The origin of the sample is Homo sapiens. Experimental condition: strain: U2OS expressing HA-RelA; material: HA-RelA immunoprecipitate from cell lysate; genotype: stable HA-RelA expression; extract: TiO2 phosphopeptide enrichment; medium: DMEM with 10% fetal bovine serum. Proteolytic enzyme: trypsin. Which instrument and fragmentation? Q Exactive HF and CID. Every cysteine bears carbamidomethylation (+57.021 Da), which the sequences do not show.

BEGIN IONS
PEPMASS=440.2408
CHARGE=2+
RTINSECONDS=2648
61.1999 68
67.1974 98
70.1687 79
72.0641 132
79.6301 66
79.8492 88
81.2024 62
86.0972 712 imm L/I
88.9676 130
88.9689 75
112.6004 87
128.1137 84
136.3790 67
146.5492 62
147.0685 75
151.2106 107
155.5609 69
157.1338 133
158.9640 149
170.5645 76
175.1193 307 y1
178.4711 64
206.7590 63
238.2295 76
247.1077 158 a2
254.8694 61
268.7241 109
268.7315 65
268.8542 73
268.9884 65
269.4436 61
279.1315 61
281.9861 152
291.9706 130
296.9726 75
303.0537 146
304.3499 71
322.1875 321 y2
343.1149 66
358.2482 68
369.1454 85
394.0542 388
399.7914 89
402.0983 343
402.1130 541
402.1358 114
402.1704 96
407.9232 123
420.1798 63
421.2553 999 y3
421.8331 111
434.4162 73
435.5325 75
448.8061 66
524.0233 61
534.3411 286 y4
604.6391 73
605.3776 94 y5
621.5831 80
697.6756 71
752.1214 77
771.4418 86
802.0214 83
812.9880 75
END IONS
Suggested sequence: (pyro)-QYAIVFR
Reliability: confident
Next best: n/a
Modifications: cyclisation to pyroglutamate on the N-terminus
Chemical formula: C43H62N10O10
Calculated monoisotopic mass: 878.4650 Da
Precursor error: +2.3 ppm
Explained intensity: 33%
Protein: Nuclear factor NF-kappa-B p100 subunit (NFKB2, Q00653)
Location: 284-290
Organism: Homo sapiens
Measured neutral mass: 878.467 Da
Order taken from the database: Q1-Y2